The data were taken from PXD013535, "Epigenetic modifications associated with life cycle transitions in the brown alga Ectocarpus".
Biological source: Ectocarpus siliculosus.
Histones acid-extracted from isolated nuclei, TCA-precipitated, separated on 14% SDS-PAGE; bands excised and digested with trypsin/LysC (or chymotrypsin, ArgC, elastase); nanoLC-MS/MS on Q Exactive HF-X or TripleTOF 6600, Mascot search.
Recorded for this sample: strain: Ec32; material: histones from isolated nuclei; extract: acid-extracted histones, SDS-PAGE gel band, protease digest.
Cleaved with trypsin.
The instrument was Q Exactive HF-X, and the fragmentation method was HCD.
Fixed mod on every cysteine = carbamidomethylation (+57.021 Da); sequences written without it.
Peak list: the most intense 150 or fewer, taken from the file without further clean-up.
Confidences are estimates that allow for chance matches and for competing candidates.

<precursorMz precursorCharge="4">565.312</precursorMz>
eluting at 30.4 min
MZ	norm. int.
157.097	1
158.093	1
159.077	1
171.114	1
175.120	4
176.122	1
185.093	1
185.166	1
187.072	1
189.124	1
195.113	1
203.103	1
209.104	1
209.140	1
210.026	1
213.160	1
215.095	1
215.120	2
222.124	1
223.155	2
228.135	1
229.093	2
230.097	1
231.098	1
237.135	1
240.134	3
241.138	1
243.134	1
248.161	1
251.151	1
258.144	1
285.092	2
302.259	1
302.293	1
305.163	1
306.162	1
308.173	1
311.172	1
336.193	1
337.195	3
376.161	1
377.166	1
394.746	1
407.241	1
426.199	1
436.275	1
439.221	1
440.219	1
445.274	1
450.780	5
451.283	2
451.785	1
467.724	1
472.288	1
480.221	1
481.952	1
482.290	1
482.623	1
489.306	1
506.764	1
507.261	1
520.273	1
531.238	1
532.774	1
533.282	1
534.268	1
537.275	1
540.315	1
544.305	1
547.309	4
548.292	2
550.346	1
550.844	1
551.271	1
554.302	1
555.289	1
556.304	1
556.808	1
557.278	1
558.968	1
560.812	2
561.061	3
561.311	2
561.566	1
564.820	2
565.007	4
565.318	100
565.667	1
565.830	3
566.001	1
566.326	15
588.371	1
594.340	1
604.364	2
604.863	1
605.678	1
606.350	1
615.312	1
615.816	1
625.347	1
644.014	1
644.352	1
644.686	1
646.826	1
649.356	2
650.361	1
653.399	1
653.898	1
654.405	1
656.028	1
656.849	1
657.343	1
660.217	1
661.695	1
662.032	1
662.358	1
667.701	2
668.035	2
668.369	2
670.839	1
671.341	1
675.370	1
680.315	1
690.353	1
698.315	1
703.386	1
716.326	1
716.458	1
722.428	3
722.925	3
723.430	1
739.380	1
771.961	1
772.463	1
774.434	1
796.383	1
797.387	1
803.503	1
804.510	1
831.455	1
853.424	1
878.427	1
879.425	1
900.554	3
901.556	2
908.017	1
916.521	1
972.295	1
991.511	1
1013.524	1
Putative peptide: EKAN[Deamidated]GNTVHVGIHPSKVQITK (moderate, 75%); else EKANGN[Deamidated]TVHVGIHPSKVQITK (very low, 20%)
Too few site-determining ions to place the modification firmly.
Protein match: 50S ribosomal protein L24, chloroplastic (Esi_0091_0005, D7G8N0)
Residues: 113-133
Measured neutral mass: 2257.219 Da
Assigned peaks under the best match: 248.161 (y(2)+) | 489.306 (y(4)+) | 588.371 (y(5)+) | 716.458 (y(6)+) | 803.503 (y(7)+) | 900.554 (y(8)+) | 450.780 (y(8)++) | 604.364 (y(11)++) | 653.898 (y(12)++) | 436.275 (y(12)+++) | 722.428 (y(13)++) | 481.952 (y(13)+++) | 771.961 (y(14)++) | 908.017 (y(17)++) | 605.678 (y(17)+++) | 644.014 (y(18)+++) | 667.701 (y(19)+++) | 258.144 (b(2)+) | 716.326 (b(7)+) | 240.134 (b(2)-H2O+) | 311.172 (b(3)-H2O+) | 426.199 (b(4)-H2O+) | 698.315 (b(7)-H2O+) | 467.724 (b(9)-H2O++) | 670.839 (b(13)-H2O++) | 671.341 (b(13)-NH3++) | 560.812 (p-H2O++++) | 561.061 (p-NH3++++) | 308.173 (int GIH) | 407.241 (int HVGI) | 540.315 (int PSKVQ) | 653.399 (int PSKVQI) | 241.138 (b(2)-H2O+ iso1) | 451.283 (y(8)++ iso1) | 451.785 (y(8)++ iso2) | 482.290 (y(13)+++ iso1) | 482.623 (y(13)+++ iso2) | 561.311 (p-NH3++++ iso1) | 561.566 (p-NH3++++ iso2) | 604.863 (y(11)++ iso1) | 644.352 (y(18)+++ iso1) | 644.686 (y(18)+++ iso2) | 654.405 (y(12)++ iso1) | 668.035 (y(19)+++ iso1) | 668.369 (y(19)+++ iso2) | 722.925 (y(13)++ iso1) | 723.430 (y(13)++ iso2) | 772.463 (y(14)++ iso1) | 804.510 (y(7)+ iso1) | 901.556 (y(8)+ iso1)